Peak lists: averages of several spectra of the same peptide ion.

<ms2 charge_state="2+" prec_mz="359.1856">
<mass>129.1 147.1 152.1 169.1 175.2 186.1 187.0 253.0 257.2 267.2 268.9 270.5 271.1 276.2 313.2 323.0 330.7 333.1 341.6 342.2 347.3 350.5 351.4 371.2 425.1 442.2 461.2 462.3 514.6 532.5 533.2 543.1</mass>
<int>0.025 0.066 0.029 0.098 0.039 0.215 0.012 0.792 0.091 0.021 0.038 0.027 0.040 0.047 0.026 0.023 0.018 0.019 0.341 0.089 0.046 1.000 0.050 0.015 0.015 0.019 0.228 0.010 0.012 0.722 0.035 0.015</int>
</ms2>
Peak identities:
ion	m/z
prec-H2O++	350.5
y(5)+	532.5
y(4)+	461.2
b(2)+	186.1
b(2)-NH3+	169.1
b(3)+	257.2
y(2)+	276.2
y(3)+	347.3
y(1)+	175.2
b(4)+	371.2
y(4)+ isotope	462.3
Candidate: GQANATR (almost certain)
Mods: none
Elemental formula: C27H48N12O11
Calculated mass: 716.3566 Da
Cleavages seen: 5 of 6
Protein: Microtubule-associated protein tau (MAPT, P10636)
Order not shown by the fragments: G1-Q2

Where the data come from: Sample: Homo sapiens. Fragmentation by CID. Low-resolution MS/MS; allow 0.5 m/z on fragment masses.